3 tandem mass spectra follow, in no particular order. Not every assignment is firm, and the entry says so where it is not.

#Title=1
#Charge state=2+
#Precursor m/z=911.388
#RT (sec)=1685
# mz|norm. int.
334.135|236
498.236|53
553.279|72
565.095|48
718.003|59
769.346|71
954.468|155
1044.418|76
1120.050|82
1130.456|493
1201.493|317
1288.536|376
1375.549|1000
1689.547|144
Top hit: FGEISSASNC[Carbamidomethyl]TDYQSR [0.90]
Peak assignments:
m/z 553.279: y4+
m/z 769.346: y6+
m/z 1130.456: y9+
m/z 1201.493: y10+
m/z 1288.536: y11+
m/z 1375.549: y12+
m/z 334.135: b3+

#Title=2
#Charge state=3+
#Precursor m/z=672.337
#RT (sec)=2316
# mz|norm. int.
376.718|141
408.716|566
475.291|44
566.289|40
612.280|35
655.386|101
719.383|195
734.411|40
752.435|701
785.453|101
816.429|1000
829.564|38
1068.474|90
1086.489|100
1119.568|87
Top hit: GWDQGILGSDGIPPM[Oxidation]LTGGK [0.60]; else none of these [0.40]
Peak assignments:
m/z 475.291: y5+
m/z 719.383: y7+
m/z 816.429: y8+
m/z 408.716: y8++
m/z 1086.489: b11+
m/z 752.435: y8-CH4SO+
m/z 376.718: y8-CH4SO++
m/z 1068.474: b11-H2O+

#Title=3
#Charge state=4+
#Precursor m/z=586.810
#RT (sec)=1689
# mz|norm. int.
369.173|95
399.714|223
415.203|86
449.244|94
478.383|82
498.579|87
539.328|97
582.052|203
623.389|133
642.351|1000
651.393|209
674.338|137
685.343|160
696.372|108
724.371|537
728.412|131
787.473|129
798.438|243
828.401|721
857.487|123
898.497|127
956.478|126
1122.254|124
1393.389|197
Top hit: LNRPGIM[Oxidation]VYGGTIKPGHFQDK [0.90]
Peak assignments:
m/z 674.338: y5+
m/z 828.401: y7+
m/z 956.478: y8+
m/z 724.371: y13++
m/z 651.393: b6+
m/z 798.438: b7+
m/z 399.714: b7++
m/z 449.244: b8++
m/z 415.203: int. PGIM[Oxidation]

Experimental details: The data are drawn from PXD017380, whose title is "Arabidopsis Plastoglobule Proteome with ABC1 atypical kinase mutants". Sample origin: Arabidopsis thaliana. Proteins were digested with trypsin. Run on Q Exactive.